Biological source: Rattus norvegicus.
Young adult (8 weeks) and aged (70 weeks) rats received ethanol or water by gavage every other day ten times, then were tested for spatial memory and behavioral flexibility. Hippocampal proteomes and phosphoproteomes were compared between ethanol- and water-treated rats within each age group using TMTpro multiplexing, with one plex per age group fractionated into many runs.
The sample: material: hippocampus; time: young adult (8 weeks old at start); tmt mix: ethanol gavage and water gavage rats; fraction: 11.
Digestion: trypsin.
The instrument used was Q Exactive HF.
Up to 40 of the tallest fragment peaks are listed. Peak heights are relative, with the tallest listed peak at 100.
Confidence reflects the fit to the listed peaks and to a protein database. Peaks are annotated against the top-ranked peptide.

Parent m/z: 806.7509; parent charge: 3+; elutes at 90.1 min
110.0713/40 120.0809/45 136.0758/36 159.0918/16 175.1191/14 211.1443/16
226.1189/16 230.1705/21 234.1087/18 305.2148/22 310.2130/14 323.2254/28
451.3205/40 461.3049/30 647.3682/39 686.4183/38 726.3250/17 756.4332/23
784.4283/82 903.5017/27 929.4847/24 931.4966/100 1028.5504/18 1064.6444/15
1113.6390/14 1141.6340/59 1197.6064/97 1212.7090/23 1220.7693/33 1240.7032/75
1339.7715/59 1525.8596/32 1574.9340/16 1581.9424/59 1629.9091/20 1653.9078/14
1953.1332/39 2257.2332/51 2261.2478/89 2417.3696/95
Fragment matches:
234.1087	y2
647.3682	b3
784.4283	b4
931.4966	b5
1028.5504	b6
1141.6340	b7
1240.7032	b8
1339.7715	b9
1525.8596	b10
1653.9078	b11
756.4332	a4
903.5017	a5
1113.6390	a7
1212.7090	a8
310.2130	internal-PLV
110.0713	immonium H
120.0809	immonium F
159.0918	immonium W
305.2148	whole tag
Sequences that fit: {"[+304.2071]-LNDHFPLVVWQTGSGTQTN": 0.99}
Chemical formula: C102[13C]7H165N27[15N]2O33; Calculated monoisotopic mass: 2417.2300 Da; Error: +0.4 ppm; Matched intensity: 48%; Bonds covered: 10 of 18; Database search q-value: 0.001; Taxon: Rattus norvegicus; Observed mass: 2417.231 Da; Stretches of unproven order: L1-D3, T12-Q17, T18-N19